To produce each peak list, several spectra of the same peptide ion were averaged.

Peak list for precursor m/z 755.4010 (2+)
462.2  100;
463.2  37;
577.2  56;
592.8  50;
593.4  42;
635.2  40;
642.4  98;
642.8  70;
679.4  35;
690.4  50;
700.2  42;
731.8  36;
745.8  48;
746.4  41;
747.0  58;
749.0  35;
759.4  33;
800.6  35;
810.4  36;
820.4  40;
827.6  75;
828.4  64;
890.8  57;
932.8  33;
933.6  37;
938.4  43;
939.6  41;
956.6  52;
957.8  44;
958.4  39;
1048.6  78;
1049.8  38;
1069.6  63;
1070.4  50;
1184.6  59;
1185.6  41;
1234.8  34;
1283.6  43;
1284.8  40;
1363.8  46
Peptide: ILVDIEHLDWEK [confident, 99%]
Mods: none
Chemical formula: C70H108N16O21
Intensity explained: 54%
Bond coverage: 10 of 11
Explained peaks:
462.2 y3
463.2 y3 iso1
577.2 y4
592.8 y9²⁺
642.4 y10²⁺
690.4 y5
746.4 p-H2O²⁺
820.4 b7
827.6 y6
933.6 b8
956.6 y7
1048.6 b9
1069.6 y8
1070.4 y8 iso1
1184.6 y9
1185.6 y9 iso1
1234.8 b10
1283.6 y10
1363.8 b11

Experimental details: The sample was obtained from Danio rerio. Fragmentation = CID. MS2 resolution: low (0.5 m/z tolerance).